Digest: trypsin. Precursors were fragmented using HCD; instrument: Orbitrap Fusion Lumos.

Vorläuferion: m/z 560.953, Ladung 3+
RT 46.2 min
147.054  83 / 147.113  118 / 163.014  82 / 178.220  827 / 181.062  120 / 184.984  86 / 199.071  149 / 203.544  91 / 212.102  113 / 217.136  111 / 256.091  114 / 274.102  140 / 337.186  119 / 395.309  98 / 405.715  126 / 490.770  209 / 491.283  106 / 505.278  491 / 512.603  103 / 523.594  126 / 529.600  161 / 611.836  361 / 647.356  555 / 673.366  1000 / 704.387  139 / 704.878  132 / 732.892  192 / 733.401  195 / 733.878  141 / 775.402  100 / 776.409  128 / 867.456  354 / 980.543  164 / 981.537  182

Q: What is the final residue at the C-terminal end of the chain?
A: K, that is, lysine.

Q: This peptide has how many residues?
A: Residue count: 15.

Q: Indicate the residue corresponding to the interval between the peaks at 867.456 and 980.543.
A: The distance between the peaks is 113.087, which fits the residue mass of leucine or isoleucine (L/I), 113.084.

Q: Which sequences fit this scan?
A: [Acetyl]-SSGNAK[GG]IGHPAPNFK (0.99)

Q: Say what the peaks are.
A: 147.113 = y1, 199.071 = b2-18, 212.102 = internal PN, 256.091 = b3-18, 274.102 = b3, 337.186 = y6^2+, 405.715 = y7^2+, 490.770 = y9^2+, 505.278 = y4, 611.836 = y10^2+, 647.356 = y11^2+, 673.366 = y6, 704.387 = y12^2+, 732.892 = y13^2+, 733.401 = y13^2+ M+1, 776.409 = y14^2+, 867.456 = y8, 980.543 = y9, 981.537 = y9 M+1